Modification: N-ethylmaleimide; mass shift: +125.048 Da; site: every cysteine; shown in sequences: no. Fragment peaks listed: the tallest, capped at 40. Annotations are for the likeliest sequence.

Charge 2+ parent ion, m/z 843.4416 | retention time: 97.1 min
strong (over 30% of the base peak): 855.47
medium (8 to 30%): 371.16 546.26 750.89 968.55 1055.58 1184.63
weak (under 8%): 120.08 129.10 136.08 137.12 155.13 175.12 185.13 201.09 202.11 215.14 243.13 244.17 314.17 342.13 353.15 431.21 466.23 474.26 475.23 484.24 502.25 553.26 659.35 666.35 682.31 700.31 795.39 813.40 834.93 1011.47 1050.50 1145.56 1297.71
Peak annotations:
175.12	y1+
475.23	y4+
546.26	y5+
659.35	y6+
855.47	y8+
968.55	y9+
1055.58	y10+
1184.63	y11+
1297.71	y12+
201.09	b2+
502.25	b5+
371.16	b4-H2O+
484.24	b5-H2O+
700.31	b7-H2O+
813.40	b8-H2O+
474.26	a5+
834.93	p-NH3++
185.13	int IA
215.14	int TI
243.13	int IE
431.21	int ESTI
ID: AESTIESLPVIAGNER
Posterior probability: 99%
Close rivals: none found
Elemental formula: C71H120N20O27 | Precursor error: +3.2 ppm | Intensity explained: 75% | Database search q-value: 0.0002 | Source protein: Rac GTPase-activating protein 1 (tum, Q9N9Z9) | Taxon: Drosophila melanogaster | Precursor neutral mass: 1684.869 Da

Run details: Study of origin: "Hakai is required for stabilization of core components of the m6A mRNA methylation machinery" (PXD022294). In terms of species, the sample is from Drosophila melanogaster. Recorded for this sample: strain: S2R+; material: cells; silac mix: Hakai knockdown (heavy) vs lacZ control knockdown (light), forward. The peptides come from proteins digested with trypsin. Run on Q Exactive Plus, fragmented with HCD.